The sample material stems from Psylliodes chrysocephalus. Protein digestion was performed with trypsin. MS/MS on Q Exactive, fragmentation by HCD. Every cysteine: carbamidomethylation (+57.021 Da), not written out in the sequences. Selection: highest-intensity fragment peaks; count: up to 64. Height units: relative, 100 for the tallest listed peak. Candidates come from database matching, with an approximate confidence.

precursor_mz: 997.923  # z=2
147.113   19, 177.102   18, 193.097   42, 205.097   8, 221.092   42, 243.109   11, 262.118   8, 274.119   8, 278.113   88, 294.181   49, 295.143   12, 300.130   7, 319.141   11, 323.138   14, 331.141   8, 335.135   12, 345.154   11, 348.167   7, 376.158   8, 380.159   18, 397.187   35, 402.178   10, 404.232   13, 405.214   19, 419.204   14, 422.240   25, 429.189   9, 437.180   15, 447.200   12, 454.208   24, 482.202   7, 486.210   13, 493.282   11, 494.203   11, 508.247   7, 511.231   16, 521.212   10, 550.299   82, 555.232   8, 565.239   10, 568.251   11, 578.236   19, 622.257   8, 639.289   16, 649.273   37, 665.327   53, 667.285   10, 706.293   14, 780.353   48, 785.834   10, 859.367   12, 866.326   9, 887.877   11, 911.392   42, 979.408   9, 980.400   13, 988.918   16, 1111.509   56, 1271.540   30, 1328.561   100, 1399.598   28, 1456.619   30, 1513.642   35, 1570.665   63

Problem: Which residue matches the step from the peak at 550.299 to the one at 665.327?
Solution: gap=115.028; residue=aspartate (D); residue mass=115.027

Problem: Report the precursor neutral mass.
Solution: Using (m/z − 1.00728) × 2, the mass is 1993.831 Da.

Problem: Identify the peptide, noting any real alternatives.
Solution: GYGFGGGAGCLSMDDGAQFK [99%]

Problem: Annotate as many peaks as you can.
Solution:
- 1328.561: y12
- 278.113: b3
- 550.299: y5
- 1570.665: y16
- 1111.509: y10
- 665.327: y6
- 294.181: y2
- 780.353: y7
- 911.392: y8
- 193.097: a2
- 221.092: b2
- 649.273: b8-H2O
- 1513.642: y15
- 1456.619: y14
- 1271.540: y11
- 1399.598: y13
- 422.240: y3
- 454.208: a5
- 405.214: y3-NH3
- 578.236: b7-H2O
- 147.113: y1
- 177.102: int. GF-CO
- 639.289: a8
- 988.918: precursor-H2O²⁺
- 706.293: b9-H2O
- 404.232: y3-H2O
- 859.367: y17²⁺
- 887.877: y18²⁺
- 493.282: y4
- 319.141: int. GFGG
- 243.109: int. GGGA
- 667.285: b8
- 785.834: y16²⁺
- 521.212: b6-H2O
- 402.178: int. AGCL
- 979.408: b11-H2O
- 866.326: b10-H2O
- 262.118: int. GFG
- 205.097: int. GF
- 331.141: int. GCL
- 482.202: b5